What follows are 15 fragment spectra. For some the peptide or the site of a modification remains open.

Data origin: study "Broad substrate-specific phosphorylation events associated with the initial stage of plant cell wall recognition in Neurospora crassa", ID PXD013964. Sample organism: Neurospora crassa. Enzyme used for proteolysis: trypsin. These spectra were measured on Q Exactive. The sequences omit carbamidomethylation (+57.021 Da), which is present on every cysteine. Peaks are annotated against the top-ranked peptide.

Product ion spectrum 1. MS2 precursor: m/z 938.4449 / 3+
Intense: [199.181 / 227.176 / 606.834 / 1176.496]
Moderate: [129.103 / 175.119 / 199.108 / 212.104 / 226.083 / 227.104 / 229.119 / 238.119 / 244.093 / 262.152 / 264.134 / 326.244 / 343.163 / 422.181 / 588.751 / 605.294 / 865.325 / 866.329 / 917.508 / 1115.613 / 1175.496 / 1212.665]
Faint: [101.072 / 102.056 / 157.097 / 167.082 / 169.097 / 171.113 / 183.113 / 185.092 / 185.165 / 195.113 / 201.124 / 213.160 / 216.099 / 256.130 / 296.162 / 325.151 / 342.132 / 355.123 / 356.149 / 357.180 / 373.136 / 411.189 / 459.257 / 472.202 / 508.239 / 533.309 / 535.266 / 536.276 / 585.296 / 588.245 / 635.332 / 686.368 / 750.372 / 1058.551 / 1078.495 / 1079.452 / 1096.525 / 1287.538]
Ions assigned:
ion	m/z
y1 +R	175.12
y5	533.31
y9	917.51
y9++	459.26
y11 +PT	1115.61
y12 +P	1212.67
y12++	606.83
E immonium	102.06
Possible peptides:
1. SSTAKS[+79.9663]PPPPTDPEEPPTPSSIGTSIR	very low
2. S[+79.9663]STAKSPPPPTDPEEPPTPSSIGTSIR	very low
3. SS[+79.9663]TAKSPPPPTDPEEPPTPSSIGTSIR	very low
The doubt is over which residue is modified.
Neutral mass: 2812.313 Da

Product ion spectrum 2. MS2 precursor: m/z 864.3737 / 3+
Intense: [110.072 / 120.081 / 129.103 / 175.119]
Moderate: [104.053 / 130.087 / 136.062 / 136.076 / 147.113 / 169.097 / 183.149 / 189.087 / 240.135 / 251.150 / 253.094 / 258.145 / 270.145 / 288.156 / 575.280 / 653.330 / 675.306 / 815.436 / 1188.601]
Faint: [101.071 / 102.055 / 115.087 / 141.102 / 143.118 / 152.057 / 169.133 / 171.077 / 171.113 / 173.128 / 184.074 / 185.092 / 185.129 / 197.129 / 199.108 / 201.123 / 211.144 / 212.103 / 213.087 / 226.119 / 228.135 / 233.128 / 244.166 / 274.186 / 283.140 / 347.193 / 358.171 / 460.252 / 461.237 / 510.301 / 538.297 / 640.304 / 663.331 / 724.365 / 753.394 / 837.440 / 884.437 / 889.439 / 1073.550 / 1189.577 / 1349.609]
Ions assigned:
ion	m/z
y1 +R	175.12
y2 +V	274.19
y4 +GE	460.25
b3 +KND	358.17
b6 +PNA	640.30
b7 +I	753.39
b8 +M	884.44
y12-H3PO4	1349.61
y12-H3PO4++	675.31
b2-NH3	226.12
b3-NH3++	171.08
int PNA	283.14
E immonium	102.06
M immonium	104.05
H immonium	110.07
Y immonium	136.08
Possible peptides:
1. KNDPNAIMPYPES[+79.9663]NDEHVGEVR	fairly high
Organism: Neurospora crassa; Neutral mass: 2590.099 Da; Stretches of unproven order: K1-D3, P4-A6, P9-V18, G19-E20

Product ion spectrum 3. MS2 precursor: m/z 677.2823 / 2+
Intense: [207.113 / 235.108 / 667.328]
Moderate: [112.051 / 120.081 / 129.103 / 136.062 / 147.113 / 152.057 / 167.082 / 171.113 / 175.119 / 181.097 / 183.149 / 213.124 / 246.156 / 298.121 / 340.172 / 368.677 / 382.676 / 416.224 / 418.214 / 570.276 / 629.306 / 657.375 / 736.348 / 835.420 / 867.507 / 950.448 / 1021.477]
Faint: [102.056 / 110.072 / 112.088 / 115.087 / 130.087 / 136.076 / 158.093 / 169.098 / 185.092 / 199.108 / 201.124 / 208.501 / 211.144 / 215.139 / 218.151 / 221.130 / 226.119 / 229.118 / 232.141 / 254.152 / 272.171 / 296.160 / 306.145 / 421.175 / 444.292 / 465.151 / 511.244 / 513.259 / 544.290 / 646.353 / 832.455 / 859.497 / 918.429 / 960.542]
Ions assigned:
ion	m/z
y1 +R	175.12
y2 +G	232.14
y5 +GSH	513.26
y6 +G	570.28
y7 +P	667.33
b2 +SF	235.11
b3 +A	306.15
b4 +D	421.18
y1-NH3	158.09
y8-H3PO4	736.35
y8-H3PO4++	368.68
y9-H3PO4	835.42
y9-H3PO4++	418.21
y10-H3PO4	950.45
y11-H3PO4	1021.48
y11-H3PO4++	511.24
a2	207.11
H immonium	110.07
R-NH3 immonium	112.09
F immonium	120.08
Possible peptides:
1. SFADVS[+79.9663]PGGSHGR	high
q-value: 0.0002; Organism: Neurospora crassa; Neutral mass: 1352.550 Da; Stretches of unproven order: S1-F2, V5-S6, G9-H11

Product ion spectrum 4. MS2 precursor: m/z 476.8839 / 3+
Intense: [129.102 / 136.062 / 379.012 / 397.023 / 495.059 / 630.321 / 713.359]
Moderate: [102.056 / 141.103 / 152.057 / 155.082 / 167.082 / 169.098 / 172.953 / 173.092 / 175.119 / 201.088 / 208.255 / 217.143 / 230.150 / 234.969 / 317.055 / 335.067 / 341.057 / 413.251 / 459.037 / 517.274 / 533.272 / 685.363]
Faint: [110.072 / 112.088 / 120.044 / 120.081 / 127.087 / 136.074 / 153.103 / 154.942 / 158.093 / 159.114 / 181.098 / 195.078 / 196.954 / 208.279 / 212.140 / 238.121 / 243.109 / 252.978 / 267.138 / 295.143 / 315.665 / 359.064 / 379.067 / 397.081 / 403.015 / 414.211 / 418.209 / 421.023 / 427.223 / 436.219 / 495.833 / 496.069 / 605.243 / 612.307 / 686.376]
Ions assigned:
ion	m/z
y1 +R	175.12
y4 +SSS	436.22
y5 +P	533.27
y5++	267.14
y6 +P	630.32
y6++	315.67
b2 +AE	201.09
y1-NH3	158.09
y4-H2O	418.21
y6-H2O	612.31
y7-H3PO4	713.36
a2	173.09
E immonium	102.06
R-NH3 immonium	112.09
Possible peptides:
1. AETSTKT[+79.9663]PPSSSR	fairly high
2. AETS[+79.9663]TKTPPSSSR	very low
3. AET[+79.9663]STKTPPSSSR	very low
The doubt is over which residue is modified.
Organism: Neurospora crassa; Neutral mass: 1427.630 Da; Stretches of unproven order: A1-E2, T3-T7

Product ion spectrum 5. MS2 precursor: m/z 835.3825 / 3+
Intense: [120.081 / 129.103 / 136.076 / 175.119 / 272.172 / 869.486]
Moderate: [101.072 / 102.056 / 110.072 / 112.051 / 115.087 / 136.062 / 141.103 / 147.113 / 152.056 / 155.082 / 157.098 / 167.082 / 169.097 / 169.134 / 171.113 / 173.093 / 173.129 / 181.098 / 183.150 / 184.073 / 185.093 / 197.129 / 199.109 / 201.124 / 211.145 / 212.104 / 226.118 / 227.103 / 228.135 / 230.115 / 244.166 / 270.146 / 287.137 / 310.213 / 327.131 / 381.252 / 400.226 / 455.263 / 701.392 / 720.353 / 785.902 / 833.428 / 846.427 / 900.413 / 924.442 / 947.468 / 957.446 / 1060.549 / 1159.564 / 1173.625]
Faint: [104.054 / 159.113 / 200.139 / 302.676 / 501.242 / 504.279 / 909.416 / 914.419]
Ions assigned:
ion	m/z
y1 +R	175.12
y4 +ESL	504.28
y6 +SE	720.35
y7 +L	833.43
y10 +PND	1159.56
b2 +LP	211.15
a2	183.15
Q immonium	101.07
E immonium	102.06
F immonium	120.08
Possible peptides:
1. LPQPTQGPS[+79.9663]PFDPNDLSEESLR	medium
2. LPQPT[+79.9663]QGPSPFDPNDLSEESLR	very low
The doubt is over which residue is modified.
Organism: Neurospora crassa; Neutral mass: 2503.126 Da

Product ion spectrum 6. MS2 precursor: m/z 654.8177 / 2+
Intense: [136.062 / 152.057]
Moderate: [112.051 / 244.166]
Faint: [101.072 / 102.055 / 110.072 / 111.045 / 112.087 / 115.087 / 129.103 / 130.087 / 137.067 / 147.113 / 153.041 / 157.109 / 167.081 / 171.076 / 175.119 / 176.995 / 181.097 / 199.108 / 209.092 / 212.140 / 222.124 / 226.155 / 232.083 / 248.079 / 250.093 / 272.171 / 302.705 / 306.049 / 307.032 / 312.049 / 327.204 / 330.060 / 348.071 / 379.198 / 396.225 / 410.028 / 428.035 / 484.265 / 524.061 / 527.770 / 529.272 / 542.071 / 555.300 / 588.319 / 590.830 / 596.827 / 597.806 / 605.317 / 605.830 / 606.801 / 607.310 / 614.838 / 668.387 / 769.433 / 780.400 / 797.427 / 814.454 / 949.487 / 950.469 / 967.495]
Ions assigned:
ion	m/z
y1 +K	147.11
y2 +P	244.17
b4	484.27
b5 +A	555.30
b6 +L	668.39
b7 +E	797.43
y1-H2O	129.10
y1-NH3	130.09
y2-H2O	226.16
y3-H3PO4	327.20
b7-NH3	780.40
b9-H3PO4	967.50
a7	769.43
precursor-H3PO4++	605.83
Q immonium	101.07
E immonium	102.06
R-NH3 immonium	112.09
Possible peptides:
1. RAQQALEST[+79.9663]PK	medium
2. RAQQALES[+79.9663]TPK	very low
The doubt is over which residue is modified.
Organism: Neurospora crassa; Neutral mass: 1307.621 Da

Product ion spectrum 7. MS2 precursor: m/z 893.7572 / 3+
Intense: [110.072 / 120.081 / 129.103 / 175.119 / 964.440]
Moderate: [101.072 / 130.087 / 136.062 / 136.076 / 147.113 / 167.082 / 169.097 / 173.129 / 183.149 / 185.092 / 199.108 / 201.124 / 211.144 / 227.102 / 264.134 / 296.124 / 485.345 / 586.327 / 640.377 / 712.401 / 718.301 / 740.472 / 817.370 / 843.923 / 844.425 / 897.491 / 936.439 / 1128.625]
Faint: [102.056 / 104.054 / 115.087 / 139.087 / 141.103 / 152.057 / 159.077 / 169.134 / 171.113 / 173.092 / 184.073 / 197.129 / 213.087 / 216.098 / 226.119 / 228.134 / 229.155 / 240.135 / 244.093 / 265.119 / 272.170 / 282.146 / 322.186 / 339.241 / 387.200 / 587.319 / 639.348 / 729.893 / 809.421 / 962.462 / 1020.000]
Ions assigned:
ion	m/z
y1 +K	147.11
y4 +PLK	485.35
y7 +PAS	740.47
y11	1128.63
b6	718.30
b7 +V	817.37
b8 +F	964.44
y1-H2O	129.10
y1-NH3	130.09
y16-H3PO4++	809.42
a8	936.44
int PLK	339.24
E immonium	102.06
M immonium	104.05
F immonium	120.08
Possible peptides:
1. MMSRPDVFPPS[+79.9663]PESAETPASPLKK	medium
2. MMSRPDVFPPSPESAET[+79.9663]PASPLKK	very low
The doubt is over which residue is modified.
Organism: Neurospora crassa; Neutral mass: 2678.250 Da

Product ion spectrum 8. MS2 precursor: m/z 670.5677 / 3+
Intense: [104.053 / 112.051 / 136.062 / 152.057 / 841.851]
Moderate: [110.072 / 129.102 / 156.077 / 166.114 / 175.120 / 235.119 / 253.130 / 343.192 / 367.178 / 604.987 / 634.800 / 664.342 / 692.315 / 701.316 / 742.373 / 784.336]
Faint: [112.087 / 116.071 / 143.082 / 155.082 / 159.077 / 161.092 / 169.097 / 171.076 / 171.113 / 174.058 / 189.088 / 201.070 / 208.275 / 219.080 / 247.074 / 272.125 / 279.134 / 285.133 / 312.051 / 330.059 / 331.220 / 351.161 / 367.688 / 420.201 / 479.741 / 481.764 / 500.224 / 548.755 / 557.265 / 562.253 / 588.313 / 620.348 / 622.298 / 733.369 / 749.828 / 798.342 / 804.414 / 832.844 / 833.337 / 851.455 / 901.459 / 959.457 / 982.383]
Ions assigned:
ion	m/z
y1 +R	175.12
y3 +NM	420.20
y4 +H	557.27
y4++	279.13
y6 +SG	701.32
y6++	351.16
b2 +MD	247.07
y7-H2O	798.34
y11-H3PO4++	634.80
y12-H3PO4++	692.32
y13-H3PO4++	749.83
y14-H3PO4++	833.34
a2	219.08
M immonium	104.05
H immonium	110.07
R-NH3 immonium	112.09
Possible peptides:
1. MDS[+79.9663]DDNRLS[+79.9663]DSGHNMR	high
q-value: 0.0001; Organism: Neurospora crassa; Neutral mass: 2008.681 Da; Stretches of unproven order: M1-D2, S3-D10, S11-G12, N14-M15

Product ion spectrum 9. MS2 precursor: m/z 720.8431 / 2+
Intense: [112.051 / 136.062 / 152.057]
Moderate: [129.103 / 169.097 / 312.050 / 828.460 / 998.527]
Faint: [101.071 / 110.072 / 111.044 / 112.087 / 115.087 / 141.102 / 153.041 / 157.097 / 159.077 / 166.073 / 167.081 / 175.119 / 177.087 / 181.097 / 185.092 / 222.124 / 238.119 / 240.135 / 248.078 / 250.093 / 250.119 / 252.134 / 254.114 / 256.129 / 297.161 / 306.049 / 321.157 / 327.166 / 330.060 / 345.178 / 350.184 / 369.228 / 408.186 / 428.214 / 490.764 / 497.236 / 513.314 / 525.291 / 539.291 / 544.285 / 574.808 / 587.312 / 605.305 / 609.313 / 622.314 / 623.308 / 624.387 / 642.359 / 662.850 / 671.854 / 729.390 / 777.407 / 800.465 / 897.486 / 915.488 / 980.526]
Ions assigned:
ion	m/z
y2 +SA	177.09
y4 +PA	345.18
b4	513.31
b5 +E	642.36
b6 +S	729.39
b7 +V	828.46
b8 +S	915.49
y2-H2O	159.08
y4-H2O	327.17
y5-H3PO4	428.21
b8-H2O	897.49
b9-H3PO4	998.53
a7	800.47
precursor-H3PO4++	671.85
R-NH3 immonium	112.09
Possible peptides:
1. RKVEESVST[+79.9663]PASA	high
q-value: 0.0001; Organism: Neurospora crassa; Neutral mass: 1439.672 Da; Stretches of unproven order: R1-E4, P10-A11, S12-A13

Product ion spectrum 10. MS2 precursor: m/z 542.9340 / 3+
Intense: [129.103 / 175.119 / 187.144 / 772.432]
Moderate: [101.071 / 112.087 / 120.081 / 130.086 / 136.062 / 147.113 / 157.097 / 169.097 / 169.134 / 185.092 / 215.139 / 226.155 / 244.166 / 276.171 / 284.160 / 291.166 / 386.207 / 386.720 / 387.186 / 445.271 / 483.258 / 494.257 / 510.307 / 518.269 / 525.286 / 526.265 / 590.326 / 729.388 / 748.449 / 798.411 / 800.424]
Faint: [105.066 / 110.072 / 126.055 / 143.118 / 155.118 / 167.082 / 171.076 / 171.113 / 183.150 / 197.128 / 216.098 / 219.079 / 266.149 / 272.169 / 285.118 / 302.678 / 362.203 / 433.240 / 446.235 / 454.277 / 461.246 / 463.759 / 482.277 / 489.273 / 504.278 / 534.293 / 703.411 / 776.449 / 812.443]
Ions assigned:
ion	m/z
y1 +K	147.11
y3 +GS	291.17
y4 +A	362.20
y5 +A	433.24
y6 +A	504.28
y8 +PQ	729.39
b2 +SP	185.09
b3 +V	284.16
y1-H2O	129.10
y1-NH3	130.09
y9-H3PO4	798.41
y10-H3PO4++	463.76
b2-H2O	167.08
b3-H2O	266.15
b8-H3PO4	800.42
a2	157.10
int AGS	216.10
Q immonium	101.07
F immonium	120.08
Possible peptides:
1. SPVATFKS[+79.9663]PQAAAGSK	high
Organism: Neurospora crassa; Neutral mass: 1625.780 Da; Stretches of unproven order: S1-P2, A4-S8, P9-Q10, G14-S15

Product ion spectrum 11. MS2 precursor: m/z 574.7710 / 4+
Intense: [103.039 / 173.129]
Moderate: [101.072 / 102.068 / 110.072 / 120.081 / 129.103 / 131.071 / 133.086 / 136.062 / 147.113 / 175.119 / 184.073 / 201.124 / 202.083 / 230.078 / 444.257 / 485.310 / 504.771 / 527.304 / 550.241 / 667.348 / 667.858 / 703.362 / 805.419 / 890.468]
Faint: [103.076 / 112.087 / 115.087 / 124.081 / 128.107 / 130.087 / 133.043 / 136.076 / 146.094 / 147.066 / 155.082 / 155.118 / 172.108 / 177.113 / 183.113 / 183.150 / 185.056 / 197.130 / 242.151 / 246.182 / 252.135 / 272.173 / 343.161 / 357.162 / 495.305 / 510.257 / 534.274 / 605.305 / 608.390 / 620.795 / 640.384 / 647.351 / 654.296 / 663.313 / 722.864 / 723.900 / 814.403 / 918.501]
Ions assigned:
ion	m/z
y1 +K	147.11
y2 +V	246.18
y3++ +V	173.13
y7	703.36
y1-H2O	129.10
y1-NH3	130.09
y8-NH3	814.40
Q immonium	101.07
R-NH3 immonium	112.09
Possible peptides:
1. RESVDGGS[+79.9663]KPGMALQGDEGVVK	very low
2. RES[+79.9663]VDGGSKPGMALQGDEGVVK	very low
The doubt is over which residue is modified.
Neutral mass: 2295.055 Da

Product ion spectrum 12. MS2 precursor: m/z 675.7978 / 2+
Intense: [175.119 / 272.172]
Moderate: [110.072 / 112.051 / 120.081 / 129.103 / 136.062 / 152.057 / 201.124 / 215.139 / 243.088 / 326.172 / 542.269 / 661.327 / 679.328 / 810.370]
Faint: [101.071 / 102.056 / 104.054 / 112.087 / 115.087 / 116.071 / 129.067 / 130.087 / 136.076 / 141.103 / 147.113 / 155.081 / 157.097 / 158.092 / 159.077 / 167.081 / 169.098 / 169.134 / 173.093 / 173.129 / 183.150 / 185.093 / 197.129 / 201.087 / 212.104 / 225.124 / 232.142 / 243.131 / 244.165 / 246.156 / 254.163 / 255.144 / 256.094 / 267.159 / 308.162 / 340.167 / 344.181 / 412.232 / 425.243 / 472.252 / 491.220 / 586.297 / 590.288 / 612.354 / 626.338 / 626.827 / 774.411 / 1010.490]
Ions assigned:
ion	m/z
y1 +R	175.12
y2 +P	272.17
b2 +EI	243.13
b3 +T	344.18
y1-NH3	158.09
y2-H2O	254.16
y2-NH3	255.14
y6-H3PO4	542.27
y7-H3PO4	679.33
y7-H3PO4++	340.17
y8-H3PO4	810.37
y10-H3PO4	1010.49
b2-H2O	225.12
b3-H2O	326.17
b4-H2O	425.24
b10-H3PO4++	491.22
a1	102.06
a2	215.14
int TV-CO	173.13
int TV	201.12
M immonium	104.05
H immonium	110.07
R-NH3 immonium	112.09
Possible peptides:
1. EITVMHGSGS[+79.9663]PR	fairly high
2. EITVMHGS[+79.9663]GSPR	very low
The doubt is over which residue is modified.
Organism: Neurospora crassa; Neutral mass: 1349.581 Da; Stretches of unproven order: E1-I2, V4-S10

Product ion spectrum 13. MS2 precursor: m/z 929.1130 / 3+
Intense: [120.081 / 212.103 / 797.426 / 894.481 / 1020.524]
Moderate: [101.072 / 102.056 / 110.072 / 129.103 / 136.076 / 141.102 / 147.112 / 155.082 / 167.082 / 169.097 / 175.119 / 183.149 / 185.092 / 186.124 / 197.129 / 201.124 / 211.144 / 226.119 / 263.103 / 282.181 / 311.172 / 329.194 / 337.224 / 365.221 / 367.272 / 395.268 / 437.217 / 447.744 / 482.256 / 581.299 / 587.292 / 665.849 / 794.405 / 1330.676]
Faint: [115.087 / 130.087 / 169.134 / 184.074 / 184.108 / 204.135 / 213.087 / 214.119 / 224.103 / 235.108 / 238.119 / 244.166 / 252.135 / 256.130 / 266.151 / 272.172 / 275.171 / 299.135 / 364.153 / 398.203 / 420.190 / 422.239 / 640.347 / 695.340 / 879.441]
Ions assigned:
ion	m/z
y1 +R	175.12
y2 +P	272.17
y3 +G	329.19
y6 +GSN	587.29
y8 +PL	797.43
y9 +P	894.48
y9++	447.74
b2 +FD	263.10
b3 +T	364.15
y10-H3PO4++	482.26
y11-H3PO4	1020.52
y14-H3PO4++	665.85
a2	235.11
int TPG-H2O	238.12
int PGP	252.14
int TPG	256.13
int SPN	299.14
int PNV	311.17
int PGPL	365.22
int SPNV	398.20
E immonium	102.06
F immonium	120.08
Possible peptides:
1. FDTPGPLSENVLSPNVGS[+79.9663]PPLGSNGPR	fairly high
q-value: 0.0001; Organism: Neurospora crassa; Neutral mass: 2784.317 Da; Stretches of unproven order: F1-D2, P4-S18, P20-L21, G22-N24

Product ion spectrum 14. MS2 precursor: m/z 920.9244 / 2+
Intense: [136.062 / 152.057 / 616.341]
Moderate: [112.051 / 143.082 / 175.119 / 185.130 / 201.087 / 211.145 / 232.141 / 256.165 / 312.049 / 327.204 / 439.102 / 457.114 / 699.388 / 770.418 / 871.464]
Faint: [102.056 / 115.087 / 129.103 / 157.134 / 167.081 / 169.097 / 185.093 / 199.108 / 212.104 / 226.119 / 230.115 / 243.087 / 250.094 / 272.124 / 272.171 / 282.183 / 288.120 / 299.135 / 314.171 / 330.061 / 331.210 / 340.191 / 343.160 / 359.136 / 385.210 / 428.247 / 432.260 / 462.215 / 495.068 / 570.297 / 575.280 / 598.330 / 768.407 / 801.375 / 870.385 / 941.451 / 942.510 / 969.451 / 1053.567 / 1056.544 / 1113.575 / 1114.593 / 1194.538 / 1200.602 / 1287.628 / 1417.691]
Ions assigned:
ion	m/z
y1 +R	175.12
y2 +G	232.14
y3 +V	331.21
y4 +T	432.26
y6 +PS	616.34
y9 +TAT[+79.9663]	969.45
b2 +AA	143.08
b3 +L	256.17
b4 +A	327.20
b9	801.38
y6-H2O	598.33
y7-H3PO4	699.39
y8-H3PO4	770.42
y9-H3PO4	871.46
y10-H3PO4	942.51
y11-H3PO4	1056.54
y12-H3PO4	1113.58
y13-H3PO4	1200.60
y14-H3PO4	1287.63
a2	115.09
int AL-CO	157.13
int PS-H2O	167.08
int PS	185.09
int AL	185.13
int AE	201.09
int AES	288.12
int LAE	314.17
int ALAE	385.21
E immonium	102.06
Possible peptides:
1. AALAESSGNATAT[+79.9663]PSTVGR	high
Organism: Neurospora crassa; Neutral mass: 1839.834 Da; Stretches of unproven order: E5-N9, T11-T13, P14-S15

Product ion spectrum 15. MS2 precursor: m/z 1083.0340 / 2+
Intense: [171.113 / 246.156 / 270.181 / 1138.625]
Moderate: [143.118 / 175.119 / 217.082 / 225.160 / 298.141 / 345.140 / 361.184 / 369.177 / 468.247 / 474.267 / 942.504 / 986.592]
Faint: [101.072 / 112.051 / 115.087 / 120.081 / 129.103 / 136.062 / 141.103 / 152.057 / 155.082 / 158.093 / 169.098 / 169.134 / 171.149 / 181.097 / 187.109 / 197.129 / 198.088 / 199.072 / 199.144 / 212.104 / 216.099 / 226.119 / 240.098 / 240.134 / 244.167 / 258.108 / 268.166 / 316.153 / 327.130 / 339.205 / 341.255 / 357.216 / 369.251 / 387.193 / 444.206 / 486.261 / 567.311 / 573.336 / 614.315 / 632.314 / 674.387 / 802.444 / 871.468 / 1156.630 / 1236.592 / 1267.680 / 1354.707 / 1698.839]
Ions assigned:
ion	m/z
y1 +R	175.12
y2 +A	246.16
y3 +D	361.18
y4 +L	474.27
y5 +V	573.34
y6 +T	674.39
y7 +Q	802.44
y11	1236.59
b2 +VA	171.11
b3 +V	270.18
b4 +V	369.25
y1-NH3	158.09
y8-H3PO4	871.47
y9-H3PO4	942.50
y11-H3PO4	1138.63
y13-H3PO4	1354.71
y16-H3PO4	1698.84
b6-H2O	567.31
a2	143.12
a4	341.26
int VS-H2O	169.10
int PV-CO	169.13
int VV-CO	171.15
int VS	187.11
int PV	197.13
int QS-H2O	198.09
int SE-H2O	199.07
int VV	199.14
int QS	216.10
int SE	217.08
int EQ-H2O	240.10
int EQ	258.11
int PVA	268.17
int VSE-H2O	298.14
int VSE	316.15
int SEQ-H2O	327.13
int SEQ	345.14
int AVVS	357.22
int VSEQ	444.21
Q immonium	101.07
Possible peptides:
1. VAVVSEQSEPVAS[+79.9663]QTVLDAR	fairly high
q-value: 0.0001; Organism: Neurospora crassa; Neutral mass: 2164.053 Da; Stretches of unproven order: V1-A2, S5-E9, P10-S13